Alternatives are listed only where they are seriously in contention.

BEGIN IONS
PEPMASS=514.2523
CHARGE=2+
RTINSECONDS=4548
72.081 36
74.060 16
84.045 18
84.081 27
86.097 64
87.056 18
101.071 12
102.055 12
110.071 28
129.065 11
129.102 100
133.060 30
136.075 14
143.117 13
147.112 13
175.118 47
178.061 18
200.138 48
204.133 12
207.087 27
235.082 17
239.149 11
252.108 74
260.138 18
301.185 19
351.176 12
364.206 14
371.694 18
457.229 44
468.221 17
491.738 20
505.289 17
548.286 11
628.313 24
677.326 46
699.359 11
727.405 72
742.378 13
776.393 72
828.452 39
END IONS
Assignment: (cam)-GHVEEMIR
Reliability: weak, 50%
Alternative assignments: GH(cam)VEEMIR (very weak, 30%)
Fragment assignments, assuming the first:
V immonium: 72.081
E-H2O immonium: 84.045
L/I immonium: 86.097
a1: 87.056
E immonium: 102.055
H immonium: 110.071
y1: 175.118
b2: 252.108
b3: 351.176
y7²⁺: 457.229
y4: 548.286
y5: 677.326
y6: 776.393

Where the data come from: Conditions of this sample: organism: Synechococcus; treatment: cyanophage infection. The proteins were cleaved with trypsin. How were the spectra acquired? On Q Exactive, using HCD.